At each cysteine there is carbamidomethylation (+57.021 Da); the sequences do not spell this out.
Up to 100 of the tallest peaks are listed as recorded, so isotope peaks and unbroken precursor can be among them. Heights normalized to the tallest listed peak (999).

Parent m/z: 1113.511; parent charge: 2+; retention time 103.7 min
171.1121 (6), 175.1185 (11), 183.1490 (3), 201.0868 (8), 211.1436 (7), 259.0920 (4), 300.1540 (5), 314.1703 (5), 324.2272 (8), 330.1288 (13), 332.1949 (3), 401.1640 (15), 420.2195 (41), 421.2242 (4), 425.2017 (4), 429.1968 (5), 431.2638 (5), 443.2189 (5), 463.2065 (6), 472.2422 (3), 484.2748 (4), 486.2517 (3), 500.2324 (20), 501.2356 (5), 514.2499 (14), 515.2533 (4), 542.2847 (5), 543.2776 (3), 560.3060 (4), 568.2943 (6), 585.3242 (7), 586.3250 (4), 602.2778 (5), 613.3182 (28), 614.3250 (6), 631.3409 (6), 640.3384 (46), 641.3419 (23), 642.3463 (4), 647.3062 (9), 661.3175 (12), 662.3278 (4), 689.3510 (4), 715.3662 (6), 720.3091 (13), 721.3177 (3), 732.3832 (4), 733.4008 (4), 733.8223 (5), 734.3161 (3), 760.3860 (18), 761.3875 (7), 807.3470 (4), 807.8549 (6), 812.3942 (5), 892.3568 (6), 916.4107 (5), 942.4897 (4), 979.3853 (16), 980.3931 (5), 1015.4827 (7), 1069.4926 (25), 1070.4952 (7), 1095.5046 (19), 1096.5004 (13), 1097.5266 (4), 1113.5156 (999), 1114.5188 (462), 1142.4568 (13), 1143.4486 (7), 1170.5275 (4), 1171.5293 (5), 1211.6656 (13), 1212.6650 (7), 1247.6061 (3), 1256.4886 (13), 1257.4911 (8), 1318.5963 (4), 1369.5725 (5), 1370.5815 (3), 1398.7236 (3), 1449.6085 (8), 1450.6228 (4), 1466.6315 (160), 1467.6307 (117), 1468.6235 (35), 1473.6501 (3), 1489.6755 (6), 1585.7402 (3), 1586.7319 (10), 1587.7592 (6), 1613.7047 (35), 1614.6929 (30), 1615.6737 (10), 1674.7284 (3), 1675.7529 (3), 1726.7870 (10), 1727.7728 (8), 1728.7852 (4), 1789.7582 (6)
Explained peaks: b2 171.11, y1 175.12, int AE 201.09, int EE 259.09, b3 300.15, int EAL 314.17, int AEE 330.13, int ALF 332.19, int AEEA 401.16, b4 429.20, y4 463.21, a5 472.24, b5 500.23, b5 iso1 501.24, a6 585.32, a6 iso1 586.33, b6 613.32, b6 iso1 614.33, y6 720.31, y6 iso1 721.32, y13^2 733.82, b7 760.39, b7 iso1 761.39, y14^2 807.35, y14^2 iso1 807.85, y8 892.36, y9 979.39, y9 iso1 980.39, y10 1142.46, b11 1247.61, y11 1256.49, y11 iso1 1257.49, y12 1369.57, y12 iso1 1370.58, y13-NH3 1449.61, y13-NH3 iso1 1450.62, y13 1466.63, y13 iso1 1467.63, y13 iso2 1468.62, b14-NH3 1489.68, y14 1613.70, y15 1726.79
Proposed peptide: VAEEALFPLNYSGDQEGCAR
Certainty: almost certain, 99%
PTMs: only the fixed ones
Monoisotopic mass: 2225.0059 Da
Matched intensity: 25%
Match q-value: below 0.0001
Measured neutral mass: 2225.007 Da
Probably co-isolated: LPLIDGQGNFGSVDGDPPAAER (2+), giving b2 211.14, b3 324.23, y6 640.34, y11 1113.52, b16 1585.74

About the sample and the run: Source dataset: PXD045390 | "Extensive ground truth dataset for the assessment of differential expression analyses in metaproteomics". The peptides come from proteins digested with trypsin. Peptides were fragmented with HCD and the spectra were recorded on Orbitrap Exploris 480.